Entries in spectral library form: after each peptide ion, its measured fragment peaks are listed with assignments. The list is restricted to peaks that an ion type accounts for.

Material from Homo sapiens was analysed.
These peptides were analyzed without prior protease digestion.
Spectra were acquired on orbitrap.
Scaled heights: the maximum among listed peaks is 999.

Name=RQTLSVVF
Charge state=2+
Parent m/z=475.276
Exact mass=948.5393
m/z (Th)     int          assignment
======================================
112.09       11           immonium R-NH3
120.08       464          immonium F
159.11       11           int. SV-CO
166.09       367          y1
173.13       13           int. LS-CO
187.11       11           int. SV
201.12       15           int. LS
215.14       49           int. TL
265.16       52           y2
268.14       10           b2-NH3
293.67       18           b5^2
386.21       31           b3
471.30       10           a4
482.27       12           b4-NH3
499.30       24           b4
558.34       81           a5
568.32       246          b5-H2O
569.30       16           b5-NH3
586.33       385          b5
657.40       999          a6
667.39       31           b6-H2O
668.38       15           b6-NH3
685.40       526          b6
756.47       401          a7
784.47       116          b7
$$$$
Conf.: secure, 99%

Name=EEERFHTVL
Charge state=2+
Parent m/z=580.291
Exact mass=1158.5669
m/z (Th)     int          assignment
======================================
110.07       410          immonium H
112.09       25           immonium R-NH3
120.08       98           immonium F
132.10       46           y1
231.10       90           a2
231.17       36           y2
241.08       50           b2-H2O
259.09       31           b2
441.24       21           int. RFH
516.24       12           a4
526.22       112          b4-H2O
542.28       30           int. RFHT
544.24       182          b4
570.28       43           int. ERFH
663.31       122          a5
673.29       160          b5-H2O
691.30       215          b5
800.37       999          a6
810.35       270          b6-H2O
828.36       709          b6
901.42       136          a7
901.49       29           y7
911.40       678          b7-H2O
929.41       325          b7
1010.47      74           b8-H2O
1030.54      16           y8
$$$$
Conf.: secure, 99%